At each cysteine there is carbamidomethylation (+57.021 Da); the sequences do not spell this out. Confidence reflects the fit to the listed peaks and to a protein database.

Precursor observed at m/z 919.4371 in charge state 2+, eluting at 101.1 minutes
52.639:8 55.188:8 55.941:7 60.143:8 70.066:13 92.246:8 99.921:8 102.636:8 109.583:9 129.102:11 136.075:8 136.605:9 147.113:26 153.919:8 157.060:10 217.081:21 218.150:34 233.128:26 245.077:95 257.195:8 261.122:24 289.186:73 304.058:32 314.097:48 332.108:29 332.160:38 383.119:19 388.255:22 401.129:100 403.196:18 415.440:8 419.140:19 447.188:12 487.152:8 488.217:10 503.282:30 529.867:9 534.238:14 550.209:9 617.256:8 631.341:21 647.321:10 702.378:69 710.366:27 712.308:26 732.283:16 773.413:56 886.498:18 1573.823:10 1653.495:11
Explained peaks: 70.066 imm. P; 129.102 y1-H2O; 136.075 imm. Y; 147.113 y1; 217.081 a2; 218.150 y2; 233.128 PY-CO internal; 245.077 b2; 261.122 PY internal; 289.186 y3; 314.097 b3-H2O; 332.108 b3; 332.160 PYA internal; 388.255 y4; 401.129 b4-H2O; 403.196 PYAA internal; 419.140 b4; 503.282 y5; 534.238 PYAAM internal; 631.341 y6; 647.321 PYAAML internal; 702.378 y7; 710.366 y14(2+); 732.283 b7-H2O; 773.413 y8; 886.498 y9
Proposed sequence: DESSPYAAMLAAQDVAAK
Estimated confidence: 0.99
Calculated monoisotopic mass: 1836.8564 Da
Intensity explained: 77%
Organism: Cryptococcus neoformans
Observed mass: 1836.860 Da

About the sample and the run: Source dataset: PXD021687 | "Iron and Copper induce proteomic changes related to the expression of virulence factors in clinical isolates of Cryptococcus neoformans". Source organism: Cryptococcus neoformans VNI. Conditions of this sample: strain: clinical isolate 2807 (VNI); material: cytoplasmic protein extract of yeast cells; medium: minimal medium. Proteolytic enzyme: trypsin. Spectra were acquired on Q Exactive HF.